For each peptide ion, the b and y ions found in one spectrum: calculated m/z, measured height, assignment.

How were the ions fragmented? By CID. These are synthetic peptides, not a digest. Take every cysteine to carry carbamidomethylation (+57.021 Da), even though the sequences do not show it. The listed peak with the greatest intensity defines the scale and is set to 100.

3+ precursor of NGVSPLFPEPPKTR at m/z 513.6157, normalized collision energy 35
    172.072	2 b2
    175.119	1 y1
    251.161	1 y4^2
    271.140	16 b3
    276.167	1 y2
    299.687	2 y5^2
    358.172	3 b4
    364.208	1 y6^2
    412.735	6 y7^2
    455.225	1 b5
    486.269	3 y8^2
    501.314	2 y4
    542.811	2 y9^2
    568.309	1 b6
    591.338	20 y10^2
    598.367	1 y5
    632.340	1 b12^2
    634.854	100 y11^2
    682.864	1 b13^2
    684.388	14 y12^2
    712.898	6 y13^2
    715.377	1 b7
    727.410	1 y6
    812.430	1 b8
    824.462	1 y7
    941.473	1 b9
    971.531	1 y8
    1084.615	1 y9

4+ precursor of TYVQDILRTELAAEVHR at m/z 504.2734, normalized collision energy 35
    175.119	11 y1
    204.447	3 y5^3
    206.127	2 y3^2
    228.126	7 y6^3
    265.118	62 b2
    265.821	8 y7^3
    270.648	3 y4^2
    306.167	8 y5^2
    312.178	9 y2
    341.685	7 y6^2
    342.517	2 y9^3
    364.187	9 b3
    394.551	6 y10^3
    398.227	12 y7^2
    411.246	16 y3
    432.246	7 y11^3
    462.749	11 y8^2
    469.940	16 y12^3
    492.245	18 b4
    495.274	55 b8^2
    508.283	1 y13^3
    513.272	6 y9^2
    540.289	14 y4
    545.798	14 b9^2
    550.969	100 y14^3
    591.323	5 y10^2
    607.272	6 b5
    610.320	7 b10^2
    611.326	15 y5
    638.346	44 y16^3
    647.865	5 y11^2
    666.862	6 b11^2
    682.363	15 y6
    702.380	9 b12^2
    704.407	5 y12^2
    720.356	2 b6
    737.899	3 b13^2
    761.920	29 y13^2
    795.447	4 y7
    825.950	5 y14^2
    833.440	3 b7
    851.954	1 b15^2
    875.484	1 y15^2
    920.484	1 b16^2
    924.490	1 y8
    989.541	1 b8
    1090.589	1 b9
    1219.632	1 b10
    1332.716	1 b11

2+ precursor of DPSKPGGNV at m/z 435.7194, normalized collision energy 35
    213.087	69 b2
    232.129	3 y2
    263.137	1 b5^2
    286.164	1 y6^2
    289.151	2 y3
    291.648	1 b6^2
    300.119	27 b3
    329.680	7 y7^2
    346.172	2 y4
    377.180	36 b8^2
    378.206	73 y8^2
    428.214	50 b4
    443.225	78 y5
    525.267	1 b5
    571.320	31 y6
    582.288	2 b6
    639.310	6 b7
    658.352	100 y7
    753.353	15 b8
    755.405	7 y8